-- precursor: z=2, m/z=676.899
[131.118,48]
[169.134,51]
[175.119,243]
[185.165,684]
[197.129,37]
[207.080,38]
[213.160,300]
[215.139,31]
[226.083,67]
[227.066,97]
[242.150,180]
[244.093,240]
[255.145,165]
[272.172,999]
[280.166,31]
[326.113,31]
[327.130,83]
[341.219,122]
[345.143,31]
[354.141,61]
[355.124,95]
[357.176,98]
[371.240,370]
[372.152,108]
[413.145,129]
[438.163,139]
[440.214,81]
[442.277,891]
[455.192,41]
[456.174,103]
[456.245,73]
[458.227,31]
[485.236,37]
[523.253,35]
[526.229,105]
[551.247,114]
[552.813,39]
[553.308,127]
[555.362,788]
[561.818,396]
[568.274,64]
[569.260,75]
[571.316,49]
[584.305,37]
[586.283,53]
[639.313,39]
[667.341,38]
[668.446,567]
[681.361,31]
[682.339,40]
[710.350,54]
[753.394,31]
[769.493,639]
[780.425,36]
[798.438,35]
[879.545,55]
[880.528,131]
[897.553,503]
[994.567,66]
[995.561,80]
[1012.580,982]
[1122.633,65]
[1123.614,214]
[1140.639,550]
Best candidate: VLQDQTLIAVPR
Confidence: 0.99
Lower-ranked matches: none found
Mods: none
Protein: Interleukin-36 alpha (IL36A, Q9UHA7)
Taxon: Homo sapiens
Observed mass: 1351.783 Da
Identified fragments: 169.134 (internal VP-CO) | 175.119 (y1) | 185.165 (a2) | 197.129 (internal VP) | 213.160 (b2) | 215.139 (internal TL) | 242.150 (internal LQ) | 244.093 (internal QD) | 255.145 (y2-NH3) | 272.172 (y2) | 327.130 (internal DQT-H2O) | 341.219 (b3) | 345.143 (internal DQT) | 357.176 (internal LQD) | 371.240 (y3) | 372.152 (internal QDQ) | 442.277 (y4) | 456.245 (b4) | 458.227 (internal DQTL) | 485.236 (internal LQDQ) | 555.362 (y5) | 561.818 (y10-H2O^2) | 584.305 (b5) | 667.341 (b6-H2O) | 668.446 (y6) | 769.493 (y7) | 780.425 (b7-H2O) | 798.438 (b7) | 879.545 (y8-H2O) | 880.528 (y8-NH3) | 897.553 (y8) | 994.567 (y9-H2O) | 995.561 (y9-NH3) | 1012.580 (y9) | 1122.633 (y10-H2O) | 1123.614 (y10-NH3) | 1140.639 (y10)

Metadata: Organism of origin: Homo sapiens. Fragmentation = HCD.